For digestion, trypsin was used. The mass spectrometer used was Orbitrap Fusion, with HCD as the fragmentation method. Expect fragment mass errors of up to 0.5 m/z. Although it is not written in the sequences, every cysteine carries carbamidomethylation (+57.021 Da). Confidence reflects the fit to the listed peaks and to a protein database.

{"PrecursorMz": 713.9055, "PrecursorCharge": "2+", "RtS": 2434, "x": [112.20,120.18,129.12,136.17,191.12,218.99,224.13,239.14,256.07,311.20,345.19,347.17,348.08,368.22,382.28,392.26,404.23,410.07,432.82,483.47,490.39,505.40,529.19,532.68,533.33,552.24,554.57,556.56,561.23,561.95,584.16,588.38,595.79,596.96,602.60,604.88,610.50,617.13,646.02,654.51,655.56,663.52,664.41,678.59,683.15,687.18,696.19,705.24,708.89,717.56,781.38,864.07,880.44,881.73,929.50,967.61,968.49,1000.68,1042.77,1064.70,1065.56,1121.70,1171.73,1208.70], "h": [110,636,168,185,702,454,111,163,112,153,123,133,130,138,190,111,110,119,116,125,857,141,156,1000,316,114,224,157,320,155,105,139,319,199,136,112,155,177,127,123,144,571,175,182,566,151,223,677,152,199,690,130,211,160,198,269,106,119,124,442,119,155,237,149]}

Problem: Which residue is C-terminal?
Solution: Threonine, i.e. T.

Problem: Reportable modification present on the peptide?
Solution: Negative.

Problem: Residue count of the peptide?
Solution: It contains 12 residues.

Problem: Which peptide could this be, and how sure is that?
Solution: VRELPLRDQLST 0.99

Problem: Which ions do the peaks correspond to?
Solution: y1 (120.18), b2-NH3 (239.14), b2 (256.07), b3-NH3 (368.22), b8²⁺ (490.39), b9²⁺ (554.57), precursor-H2O²⁺ (705.24), y8 (929.50), y9 (1042.77), y10 (1171.73)

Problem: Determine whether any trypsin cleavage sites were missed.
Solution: 2 altogether: after R2 and R7.

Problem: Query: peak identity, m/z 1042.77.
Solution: Assignment for m/z 1042.77: y9, i.e. the last 9 residues (LPLRDQLST), charge 1+.